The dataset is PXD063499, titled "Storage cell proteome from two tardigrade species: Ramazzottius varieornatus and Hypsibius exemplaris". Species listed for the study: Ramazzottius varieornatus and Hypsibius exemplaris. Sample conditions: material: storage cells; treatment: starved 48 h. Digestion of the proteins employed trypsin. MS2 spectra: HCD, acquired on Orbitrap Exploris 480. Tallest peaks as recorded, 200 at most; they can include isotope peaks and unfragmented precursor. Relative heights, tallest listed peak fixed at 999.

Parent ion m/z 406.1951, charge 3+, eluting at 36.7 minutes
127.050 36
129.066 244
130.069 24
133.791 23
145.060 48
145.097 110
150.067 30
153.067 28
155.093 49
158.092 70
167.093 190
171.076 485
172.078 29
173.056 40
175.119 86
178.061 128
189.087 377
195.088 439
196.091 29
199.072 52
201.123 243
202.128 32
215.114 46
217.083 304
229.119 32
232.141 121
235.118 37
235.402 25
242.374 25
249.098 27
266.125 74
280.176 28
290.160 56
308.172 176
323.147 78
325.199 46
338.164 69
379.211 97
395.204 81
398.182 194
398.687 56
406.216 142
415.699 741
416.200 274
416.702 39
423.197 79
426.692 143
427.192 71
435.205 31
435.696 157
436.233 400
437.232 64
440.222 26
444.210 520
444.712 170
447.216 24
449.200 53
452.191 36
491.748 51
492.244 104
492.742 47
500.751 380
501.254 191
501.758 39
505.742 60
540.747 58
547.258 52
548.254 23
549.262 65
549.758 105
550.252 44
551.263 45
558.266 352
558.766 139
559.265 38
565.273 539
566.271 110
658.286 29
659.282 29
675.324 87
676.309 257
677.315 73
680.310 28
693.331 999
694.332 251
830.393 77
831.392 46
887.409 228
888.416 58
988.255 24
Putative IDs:
1) TDLGHQEGFGR	firm, 99%
Molecular formula: C51H77N17O18
Precursor mass error: +0.2 ppm
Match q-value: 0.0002
From protein: Uncharacterized protein (RvY_14411-1, A0A1D1VR86)
Protein positions: 112-122
Measured neutral mass: 1215.563 Da
Residues the ladder does not order: none
Marked peaks: y6 (693.331), y7^2 (415.699), y5 (565.273), y8^2 (444.210), int(GH) (195.088), y4 (436.233), y9^2 (500.751), a2 (189.087), y10^2 (558.266), b2 (217.083), y7^2 isotope (416.200), y6-NH3 (676.309), y6 isotope (694.332), int(DL-CO) (201.123), y8 (887.409), y9^2 isotope (501.254), int(GH-CO) (167.093), int(LGH) (308.172), y8^2 isotope (444.712), y8-NH3^2 (435.696), y10^2 isotope (558.766), y2 (232.141), y5 isotope (566.271), y10-NH3^2 (549.758), y9-NH3^2 (492.244), y3 (379.211), y6-H2O (675.324), y1 (175.119), int(DLGH) (423.197), int(GHQ) (323.147), y7 (830.393), int(HQ) (266.125), y6-NH3 isotope (677.315), y1-NH3 (158.092), y6-H2O^2 (338.164), y10-H2O^2 (549.262), y8 isotope (888.416), b2-H2O (199.072), y5-H2O (547.258), y9-H2O^2 (491.748), y9-NH3^2 isotope (492.742), y7 isotope (831.392), y2-NH3 (215.114), y7^2 2nd isotope (416.702), y9^2 2nd isotope (501.758), y10^2 2nd isotope (559.265), int(GHQE) (452.191), int(DL) (229.119), int(DL-CO) isotope (202.128), y8-H2O^2 (435.205), int(GH) isotope (196.091), y5-NH3 (548.254)